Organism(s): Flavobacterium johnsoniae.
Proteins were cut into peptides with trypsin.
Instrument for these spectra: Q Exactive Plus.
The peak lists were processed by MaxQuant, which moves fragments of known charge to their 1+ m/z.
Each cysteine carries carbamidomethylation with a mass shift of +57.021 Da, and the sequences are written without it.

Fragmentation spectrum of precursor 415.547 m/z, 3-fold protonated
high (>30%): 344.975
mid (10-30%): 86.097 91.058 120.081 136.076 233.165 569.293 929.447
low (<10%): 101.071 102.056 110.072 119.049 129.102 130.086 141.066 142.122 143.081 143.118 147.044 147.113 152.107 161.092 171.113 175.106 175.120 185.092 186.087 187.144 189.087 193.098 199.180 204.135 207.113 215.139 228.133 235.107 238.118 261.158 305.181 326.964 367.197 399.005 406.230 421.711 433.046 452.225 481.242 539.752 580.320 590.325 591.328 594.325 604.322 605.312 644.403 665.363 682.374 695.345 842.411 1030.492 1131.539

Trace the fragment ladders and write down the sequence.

Precursor neutral mass is 1243.619 Da (m/z 415.547, charge state 3+).

y series | from C-terminus | start H2O + H+ (19.018):
y1 175.120: +156.102 = R
y3 452.225: +277.105 = a gap (could be N + Y, in either order)
y4 580.320: +128.095 = K
y5 695.345: +115.025 = D
y6 842.411: +147.066 = F
y7 929.447: +87.036 = S
y8 1030.492: +101.045 = T
y9 1131.539: +101.047 = T
Subtracting the last y ion from MH+: 113.09 = L/I

Result: LTTSFDK(277.105 Da)R, incomplete where a mass is shown. L = Leu or Ile.

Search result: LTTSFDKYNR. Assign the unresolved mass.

YN weighs 277.106, for the gap of 277.105.
The whole peptide comes to 1243.620 Da, against 1243.619 measured.

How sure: confident
Identified fragments: Imm-L/I 86.097; Imm-F 120.081; Imm-Y 136.076; y1 175.120; a2 187.144; b2 215.139; y6^2 421.711; y3 452.225; y4 580.320; y5 695.345; y6 842.411; y7 929.447; y8 1030.492; y9 1131.539